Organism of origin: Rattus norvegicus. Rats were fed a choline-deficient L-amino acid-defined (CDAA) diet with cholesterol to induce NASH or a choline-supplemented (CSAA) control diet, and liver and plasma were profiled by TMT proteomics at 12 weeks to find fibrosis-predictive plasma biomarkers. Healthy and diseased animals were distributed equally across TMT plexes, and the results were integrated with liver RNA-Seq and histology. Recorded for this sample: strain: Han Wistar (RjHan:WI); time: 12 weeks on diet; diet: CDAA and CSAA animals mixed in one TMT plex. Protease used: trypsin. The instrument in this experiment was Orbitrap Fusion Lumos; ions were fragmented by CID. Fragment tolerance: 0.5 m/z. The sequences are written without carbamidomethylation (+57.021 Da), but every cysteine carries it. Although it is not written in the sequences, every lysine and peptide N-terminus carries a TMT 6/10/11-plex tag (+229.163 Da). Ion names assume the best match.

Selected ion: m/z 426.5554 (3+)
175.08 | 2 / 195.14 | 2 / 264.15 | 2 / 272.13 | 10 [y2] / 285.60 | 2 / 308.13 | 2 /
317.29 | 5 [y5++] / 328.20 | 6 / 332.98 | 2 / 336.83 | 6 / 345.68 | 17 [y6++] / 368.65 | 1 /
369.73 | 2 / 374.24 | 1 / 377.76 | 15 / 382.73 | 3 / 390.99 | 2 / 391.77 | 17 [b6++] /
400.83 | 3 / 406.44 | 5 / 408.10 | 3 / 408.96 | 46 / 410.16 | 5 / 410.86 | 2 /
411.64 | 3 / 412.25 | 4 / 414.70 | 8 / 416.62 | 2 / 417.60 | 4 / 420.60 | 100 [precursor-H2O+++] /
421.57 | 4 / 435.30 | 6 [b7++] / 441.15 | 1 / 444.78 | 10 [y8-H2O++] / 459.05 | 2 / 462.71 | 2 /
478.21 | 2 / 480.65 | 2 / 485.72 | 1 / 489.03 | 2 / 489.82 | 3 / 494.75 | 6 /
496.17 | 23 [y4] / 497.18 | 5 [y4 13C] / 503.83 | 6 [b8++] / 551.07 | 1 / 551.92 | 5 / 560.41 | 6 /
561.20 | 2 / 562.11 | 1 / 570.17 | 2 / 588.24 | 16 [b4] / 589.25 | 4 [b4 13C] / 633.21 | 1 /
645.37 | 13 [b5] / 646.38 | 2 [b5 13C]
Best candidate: AASEGHSHPR (prob. 99%)
Modified residues: only the fixed ones | Calculated monoisotopic mass: 1276.6475 Da | Share of listed intensity explained: 57% | Bonds covered: 5 of 9 | Specificity: one end was not made by the enzyme | Order not shown by the fragments: A1-E4, P9-R10